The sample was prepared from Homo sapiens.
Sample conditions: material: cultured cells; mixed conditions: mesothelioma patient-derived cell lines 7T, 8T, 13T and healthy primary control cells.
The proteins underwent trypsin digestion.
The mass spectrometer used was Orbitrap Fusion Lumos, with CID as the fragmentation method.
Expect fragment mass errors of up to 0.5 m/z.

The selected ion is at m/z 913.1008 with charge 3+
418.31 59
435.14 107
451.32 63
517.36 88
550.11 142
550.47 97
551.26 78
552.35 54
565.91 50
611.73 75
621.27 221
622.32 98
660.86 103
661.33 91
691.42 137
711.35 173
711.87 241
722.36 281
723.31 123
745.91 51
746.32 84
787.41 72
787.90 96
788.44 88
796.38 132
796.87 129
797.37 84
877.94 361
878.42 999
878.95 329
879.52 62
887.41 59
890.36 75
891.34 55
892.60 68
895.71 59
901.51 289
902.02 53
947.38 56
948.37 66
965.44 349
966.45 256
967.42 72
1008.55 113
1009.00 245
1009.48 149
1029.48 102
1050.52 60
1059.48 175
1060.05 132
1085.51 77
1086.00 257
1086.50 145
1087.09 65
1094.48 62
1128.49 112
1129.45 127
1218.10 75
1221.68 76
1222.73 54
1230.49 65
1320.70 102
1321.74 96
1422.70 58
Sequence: (+304.21)-LVSSPC(+57.02)C(+57.02)IVTSTYGWTAN(+0.98)MER (95%)
Mods: a TMTpro tag on the N-terminus, carbamidomethylation on C6, carbamidomethylation on C7 and deamidation on N18 | Theoretical neutral mass: 2736.2882 Da | Error: -2.8 ppm | Backbone bonds with an ion: 13 of 20 | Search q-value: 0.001 | Measured neutral mass: 2736.281 Da
Peak labels: 418.31: b1+, 435.14: y3+, 517.36: b2+, 550.11: y4+, 621.27: y5+, 622.32: y5+ isotope, 660.86: b9++, 691.42: b4+, 711.87: b10++, 722.36: y6+, 723.31: y6+ isotope, 745.91: b11-H2O++, 788.44: b5+, 796.38: b12-H2O++, 878.42: b13-H2O++, 890.36: y7-H2O+, 947.38: y8-H2O+, 965.44: y8+, 966.45: y8+ isotope, 1008.55: b15++, 1085.51: b17-H2O++, 1094.48: b17++, 1128.49: y9+, 1221.68: b8+, 1222.73: b8+ isotope, 1320.70: b9+, 1321.74: b9+ isotope